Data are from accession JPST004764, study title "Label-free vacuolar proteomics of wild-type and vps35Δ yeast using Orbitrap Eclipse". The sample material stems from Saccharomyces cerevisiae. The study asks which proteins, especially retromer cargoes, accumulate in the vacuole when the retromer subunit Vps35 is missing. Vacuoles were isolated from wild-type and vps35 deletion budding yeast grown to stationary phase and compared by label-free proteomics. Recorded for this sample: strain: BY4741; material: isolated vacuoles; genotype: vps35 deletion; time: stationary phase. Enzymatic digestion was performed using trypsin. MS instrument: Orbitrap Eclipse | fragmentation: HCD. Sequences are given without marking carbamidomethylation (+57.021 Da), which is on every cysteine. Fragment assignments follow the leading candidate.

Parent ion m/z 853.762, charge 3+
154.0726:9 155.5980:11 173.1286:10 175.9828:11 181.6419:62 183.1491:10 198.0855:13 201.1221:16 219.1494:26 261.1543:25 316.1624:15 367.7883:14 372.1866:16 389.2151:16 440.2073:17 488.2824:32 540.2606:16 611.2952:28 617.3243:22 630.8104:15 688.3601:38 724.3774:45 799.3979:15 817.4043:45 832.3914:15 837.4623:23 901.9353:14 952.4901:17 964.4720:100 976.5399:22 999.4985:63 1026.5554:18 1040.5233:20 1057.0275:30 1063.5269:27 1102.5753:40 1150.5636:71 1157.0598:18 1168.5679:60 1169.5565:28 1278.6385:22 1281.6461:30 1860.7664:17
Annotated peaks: {"261.1543": "y2 +NK", "389.2151": "y3 +Q", "488.2824": "y4 +V", "617.3243": "y5 +E", "688.3601": "y6 +A", "817.4043": "y7 +E", "964.4720": "y8 +F", "1150.5636": "y10 +SV", "1278.6385": "y11 +Q", "540.2606": "b5", "611.2952": "b6 +A", "724.3774": "b7 +L", "837.4623": "b8 +L", "952.4901": "b9 +D", "1168.5679": "b11 +SE", "1281.6461": "b12 +I", "372.1866": "y3-NH3", "799.3979": "y7-H2O", "630.8104": "y11-H2O²⁺"}
Candidate: IHSAMALLDSEIQSVFEAEVQNK [0.99]
Modified residues: none; Theoretical neutral mass: 2558.2687 Da; Cleavages seen: 15 of 22; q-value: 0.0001; Protein: Outer spore wall protein 7 (OSW7, P43611); Protein positions: 263-285; Stretches of unproven order: I1-M5, S10-E11, S14-V15, N22-K23